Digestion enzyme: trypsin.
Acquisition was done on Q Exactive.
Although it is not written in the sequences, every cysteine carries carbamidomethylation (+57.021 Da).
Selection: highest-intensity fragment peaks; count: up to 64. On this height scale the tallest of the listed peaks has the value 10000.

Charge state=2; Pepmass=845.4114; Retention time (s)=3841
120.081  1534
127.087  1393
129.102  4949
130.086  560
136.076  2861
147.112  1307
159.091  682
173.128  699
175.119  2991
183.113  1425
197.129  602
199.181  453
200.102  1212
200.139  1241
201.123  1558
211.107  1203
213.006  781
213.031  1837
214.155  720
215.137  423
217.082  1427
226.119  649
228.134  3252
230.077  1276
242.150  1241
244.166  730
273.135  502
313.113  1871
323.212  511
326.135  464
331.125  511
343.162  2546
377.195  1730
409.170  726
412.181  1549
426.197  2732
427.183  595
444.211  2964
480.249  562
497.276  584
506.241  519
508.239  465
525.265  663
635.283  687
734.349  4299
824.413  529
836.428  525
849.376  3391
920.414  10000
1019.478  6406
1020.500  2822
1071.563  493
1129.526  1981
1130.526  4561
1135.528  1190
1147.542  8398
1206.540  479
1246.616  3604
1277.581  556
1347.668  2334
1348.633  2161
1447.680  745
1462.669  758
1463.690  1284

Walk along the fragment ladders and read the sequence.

Precursor m/z = 845.4114, charge = 2+, neutral mass = 1688.808 Da.

Beginning at water plus a proton (19.018), read the y ions from the C-terminus:
y1 175.119: +156.101 = R
y3 377.195: +202.076 = a gap that could be A + M, or D + S, or T + T
y4 506.241: +129.046 = E
y5 635.283: +129.042 = E
y6 734.349: +99.066 = V
y7 849.376: +115.027 = D
y8 920.414: +71.038 = A
y9 1019.478: +99.064 = V
y10 1147.542: +128.064 = Q
y11 1246.616: +99.074 = V
y12 1347.668: +101.052 = T
Gap between the last y ion and the whole peptide (MH+): 342.15 = a gap (residues unknown)

b series | from N-terminus | start H+ (1.007):
b2 228.134: +227.127 = a gap that could be A + R, or L/I + N, or Q + V
b3 343.162: +115.028 = D
b4 444.211: +101.049 = T

Result: {227.127}DTVQVADVEE{202.076}R, incomplete where a mass is shown.

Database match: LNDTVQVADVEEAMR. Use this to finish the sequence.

Gap 227.127 -> LN (227.127)
Gap 202.076 -> AM (202.078)
The peptide's calculated mass is 1688.804 Da.

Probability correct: 0.99
Peaks accounted for:
  173.128 TV-CO internal
  175.119 y1
  183.113 TV-H2O internal
  200.139 a2
  201.123 TV internal
  211.107 b2-NH3
  217.082 DT internal
  228.134 b2
  230.077 ND internal
  313.113 NDT-H2O internal
  326.135 b3-NH3
  331.125 NDT internal
  343.162 b3
  377.195 y3
  426.197 b4-H2O
  427.183 b4-NH3
  444.211 b4
  506.241 y4
  525.265 b5-H2O
  635.283 y5
  734.349 y6
  824.413 b8-NH3
  849.376 y7
  920.414 y8
  1019.478 y9
  1129.526 y10-H2O
  1130.526 y10-NH3
  1147.542 y10
  1246.616 y11
  1347.668 y12
  1462.669 y13